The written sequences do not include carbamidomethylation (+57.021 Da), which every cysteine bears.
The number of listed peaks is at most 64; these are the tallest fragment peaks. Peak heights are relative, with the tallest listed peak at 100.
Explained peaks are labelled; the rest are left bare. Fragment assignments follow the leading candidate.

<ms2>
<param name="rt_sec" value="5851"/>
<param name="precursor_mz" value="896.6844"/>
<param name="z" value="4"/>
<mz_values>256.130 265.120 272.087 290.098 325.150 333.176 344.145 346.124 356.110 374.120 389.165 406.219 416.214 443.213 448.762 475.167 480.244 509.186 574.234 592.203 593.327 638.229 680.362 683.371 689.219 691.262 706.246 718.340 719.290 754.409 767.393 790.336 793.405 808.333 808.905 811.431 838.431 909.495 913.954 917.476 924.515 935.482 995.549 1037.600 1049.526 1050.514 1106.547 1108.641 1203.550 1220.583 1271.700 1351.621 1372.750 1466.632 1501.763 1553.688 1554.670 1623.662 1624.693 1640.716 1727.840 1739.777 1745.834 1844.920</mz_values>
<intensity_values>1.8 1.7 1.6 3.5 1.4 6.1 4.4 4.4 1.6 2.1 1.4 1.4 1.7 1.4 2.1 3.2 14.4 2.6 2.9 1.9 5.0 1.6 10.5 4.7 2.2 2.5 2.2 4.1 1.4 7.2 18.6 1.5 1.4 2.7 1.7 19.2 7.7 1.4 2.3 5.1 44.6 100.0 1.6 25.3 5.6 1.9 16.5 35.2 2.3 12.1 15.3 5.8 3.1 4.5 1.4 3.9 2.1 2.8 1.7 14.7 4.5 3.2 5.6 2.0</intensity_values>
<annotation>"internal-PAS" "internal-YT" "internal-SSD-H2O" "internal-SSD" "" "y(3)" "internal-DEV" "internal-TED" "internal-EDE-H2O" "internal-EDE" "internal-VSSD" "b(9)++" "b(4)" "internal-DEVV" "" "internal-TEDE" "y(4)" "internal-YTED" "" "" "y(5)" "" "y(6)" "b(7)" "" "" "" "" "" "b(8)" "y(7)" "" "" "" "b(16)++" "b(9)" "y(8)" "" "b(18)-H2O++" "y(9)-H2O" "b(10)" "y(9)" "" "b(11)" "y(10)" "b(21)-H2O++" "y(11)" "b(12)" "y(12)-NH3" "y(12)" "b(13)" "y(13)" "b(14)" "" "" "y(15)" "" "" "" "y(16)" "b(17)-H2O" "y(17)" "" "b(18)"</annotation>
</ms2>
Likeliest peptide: KASEGPLAGILAYTEDEVVSSDMNGNPASSIFDAK, near certain, 99%
PTMs: none | Molecular formula: C154H243N39O57S | Calculated monoisotopic mass: 3582.7036 Da | Error: +1.4 ppm | Explained intensity: 90% | Backbone bonds with an ion: 24 of 34 | Organism: Sordaria macrospora | Neutral mass: 3582.708 Da | Order taken from the database: K1-E4, G5-L7, E15-D16, E17-V18, S21-D22, D33-K35

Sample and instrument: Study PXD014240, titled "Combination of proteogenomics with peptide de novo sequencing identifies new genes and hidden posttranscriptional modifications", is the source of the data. organism=Sordaria macrospora. The sample: strain: R19027 (wild type); genotype: wild type; genome: PRJNA391581; material: mycelium; time: 7 days; medium: BMM liquid medium; method: trypsin digestion, pH 8. Proteins were digested with trypsin.